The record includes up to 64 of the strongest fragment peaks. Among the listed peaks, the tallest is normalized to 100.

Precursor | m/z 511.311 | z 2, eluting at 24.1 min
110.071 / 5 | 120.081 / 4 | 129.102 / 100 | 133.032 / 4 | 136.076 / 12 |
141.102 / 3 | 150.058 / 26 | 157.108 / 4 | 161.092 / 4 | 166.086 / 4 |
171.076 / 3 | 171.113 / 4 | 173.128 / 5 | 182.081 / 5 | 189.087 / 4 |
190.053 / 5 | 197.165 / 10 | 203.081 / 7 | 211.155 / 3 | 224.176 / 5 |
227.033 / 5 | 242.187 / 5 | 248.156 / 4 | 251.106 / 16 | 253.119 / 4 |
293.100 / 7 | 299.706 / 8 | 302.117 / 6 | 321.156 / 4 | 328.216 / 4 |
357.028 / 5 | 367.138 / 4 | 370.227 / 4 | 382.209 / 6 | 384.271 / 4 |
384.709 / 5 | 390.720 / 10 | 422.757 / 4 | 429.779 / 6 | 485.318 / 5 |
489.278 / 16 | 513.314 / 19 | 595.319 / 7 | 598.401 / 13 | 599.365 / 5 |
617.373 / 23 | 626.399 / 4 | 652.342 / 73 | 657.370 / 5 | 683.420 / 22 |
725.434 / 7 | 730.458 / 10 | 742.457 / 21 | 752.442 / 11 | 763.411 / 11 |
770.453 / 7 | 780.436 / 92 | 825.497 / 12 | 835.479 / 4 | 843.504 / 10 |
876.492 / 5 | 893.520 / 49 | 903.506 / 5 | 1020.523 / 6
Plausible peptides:
- KLKGSGLRY (prob. 99%)
Modified residues: none; Theoretical neutral mass: 1020.6080 Da; Share of listed intensity explained: 37%; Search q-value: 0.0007; Organism: Homo sapiens
Annotation:
imm Y	136.08
y1	182.08
b2-H2O	224.18
b2	242.19
y2-NH3	321.16
y7-NH3(2+)	382.21
y7(2+)	390.72
y5	595.32
y6	652.34
y7-NH3	763.41
y7	780.44
y8-NH3	876.49
y8	893.52
Probably mixed in: RVKEIGSTM, 2+, precursor 510.78. Ions: y1 150.06, y2 251.11, b3 384.27, b4 513.31, b5 626.40, b6 683.42, b7 770.45

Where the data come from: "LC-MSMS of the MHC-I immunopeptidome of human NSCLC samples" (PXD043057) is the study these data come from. The sample is from Homo sapiens. The sample: material: lung tumor tissue; clinical group: non-small cell lung carcinoma; extract: MHC class I immunoprecipitation (W6/32), eluted peptides. No protease step here; the peptides were measured undigested. Recorded on orbitrap.